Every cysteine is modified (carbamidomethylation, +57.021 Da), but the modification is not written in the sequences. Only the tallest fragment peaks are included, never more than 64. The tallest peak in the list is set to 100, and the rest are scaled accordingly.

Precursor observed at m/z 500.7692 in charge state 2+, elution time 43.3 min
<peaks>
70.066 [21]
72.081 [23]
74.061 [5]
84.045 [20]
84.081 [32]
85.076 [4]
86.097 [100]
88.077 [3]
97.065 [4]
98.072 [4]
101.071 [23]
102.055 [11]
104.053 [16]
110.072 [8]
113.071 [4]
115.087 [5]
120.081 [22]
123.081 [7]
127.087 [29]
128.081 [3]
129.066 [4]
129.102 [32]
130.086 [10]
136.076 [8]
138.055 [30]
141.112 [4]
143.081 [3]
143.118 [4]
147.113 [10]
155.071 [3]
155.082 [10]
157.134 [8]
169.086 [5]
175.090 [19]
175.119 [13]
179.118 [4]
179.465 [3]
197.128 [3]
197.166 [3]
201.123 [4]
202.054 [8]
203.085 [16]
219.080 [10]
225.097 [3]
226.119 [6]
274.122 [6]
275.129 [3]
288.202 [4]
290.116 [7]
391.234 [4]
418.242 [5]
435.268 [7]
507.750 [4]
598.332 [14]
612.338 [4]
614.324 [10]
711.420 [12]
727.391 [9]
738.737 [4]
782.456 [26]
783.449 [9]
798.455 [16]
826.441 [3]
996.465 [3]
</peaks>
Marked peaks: y1 at 175.119; y2 at 288.202; y3 at 435.268; y4 at 598.332; y5 at 711.420; y6 at 782.456; b2 at 219.080; b3 at 290.116; y3-17 at 418.242; b2-64 at 155.082; b3-64 at 226.119; imm(L/I) at 86.097; imm(M) at 104.053; imm(F) at 120.081; imm(Y) at 136.076
Leading candidate: AM(+15.99)ALYFIR 99%
Formula: C47H73N11O11S; Calculated monoisotopic mass: 999.5212 Da; Bond coverage: 6 of 7; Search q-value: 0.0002; Protein's organism: Anaerostipes caccae; Precursor neutral mass: 999.524 Da; Order taken from the database: A1-M2

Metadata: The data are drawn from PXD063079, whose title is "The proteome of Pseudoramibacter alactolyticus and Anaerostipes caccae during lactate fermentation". The study's record names Anaerostipes caccae and Pseudoramibacter alactolyticus. Sample conditions: material: cells; time: mid-exponential phase. The proteins had been digested by trypsin. Instrument and fragmentation method: Q Exactive, HCD.